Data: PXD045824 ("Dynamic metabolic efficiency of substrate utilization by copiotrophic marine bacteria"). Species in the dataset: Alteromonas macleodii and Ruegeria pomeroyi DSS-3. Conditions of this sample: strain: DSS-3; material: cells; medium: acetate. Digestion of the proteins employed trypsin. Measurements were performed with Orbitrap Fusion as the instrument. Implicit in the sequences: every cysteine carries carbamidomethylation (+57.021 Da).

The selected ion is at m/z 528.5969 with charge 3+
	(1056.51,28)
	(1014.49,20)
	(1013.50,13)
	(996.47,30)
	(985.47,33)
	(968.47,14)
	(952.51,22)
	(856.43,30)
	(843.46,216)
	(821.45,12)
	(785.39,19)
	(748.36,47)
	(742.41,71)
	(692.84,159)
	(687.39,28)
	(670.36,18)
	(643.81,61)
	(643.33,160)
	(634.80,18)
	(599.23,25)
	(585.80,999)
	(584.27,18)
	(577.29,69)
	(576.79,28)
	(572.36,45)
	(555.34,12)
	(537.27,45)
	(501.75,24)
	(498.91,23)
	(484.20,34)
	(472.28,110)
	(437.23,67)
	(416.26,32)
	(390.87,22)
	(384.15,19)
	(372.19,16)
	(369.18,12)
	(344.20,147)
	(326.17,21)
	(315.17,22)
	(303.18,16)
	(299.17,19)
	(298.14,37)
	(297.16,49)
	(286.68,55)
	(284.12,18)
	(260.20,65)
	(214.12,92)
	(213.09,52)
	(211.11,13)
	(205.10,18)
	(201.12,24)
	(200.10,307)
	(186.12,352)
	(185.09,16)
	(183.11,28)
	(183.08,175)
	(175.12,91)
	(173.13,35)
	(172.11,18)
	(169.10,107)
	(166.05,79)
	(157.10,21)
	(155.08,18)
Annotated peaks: 175.12 = y(1) +R | 303.18 = y(2) +Q | 416.26 = y(3) +L | 572.36 = y(4) +R | 286.68 = y(4)^2 | 687.39 = y(5) +D | 344.20 = y(5)^2 | 437.23 = y(7)^2 +AD | 501.75 = y(8)^2 +E | 537.27 = y(9)^2 +A | 585.80 = y(10)^2 +P | 692.84 = y(12)^2 +VD | 200.10 = b(2) +AQ | 299.17 = b(3) +V | 555.34 = y(4)-NH3 | 670.36 = y(5)-NH3 | 785.39 = y(6)-NH3 | 856.43 = y(7)-NH3 | 985.47 = y(8)-NH3 | 1056.51 = y(9)-NH3 | 576.79 = y(10)-H2O^2 | 577.29 = y(10)-NH3^2 | 634.80 = y(11)-NH3^2 | 748.36 = y(13)-NH3^2 | 183.08 = b(2)-NH3 | 172.11 = a(2) | 169.10 = int. PA | 185.09 = int. DP-CO | 213.09 = int. DP | 284.12 = int. DPA | 298.14 = int. PAE | 369.18 = int. PAEA | 484.20 = int. PAEAD | 599.23 = int. PAEADD
Possible identities:
1. AQVDPAEADDRLQR - near certain, 99%
Modifications: none | Formula: C64H106N22O25 | Theoretical neutral mass: 1582.7699 Da | Precursor error: -0.7 ppm | Share of listed intensity explained: 63% | Bonds covered: 11 of 13 | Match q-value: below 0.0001 | From protein: tRNA-2-methylthio-N(6)-dimethylallyladenosine synthase (miaB, Q5LLM0) | Protein positions: 351-364 | Protein's organism: Ruegeria pomeroyi
Another precursor seems to contribute: NVTVGNPDIK/2 at m/z 528.79, with 214.12 = b(2) | 260.20 = y(2) | 315.17 = b(3) | 472.28 = y(4) | 742.41 = y(7) | 843.46 = y(8)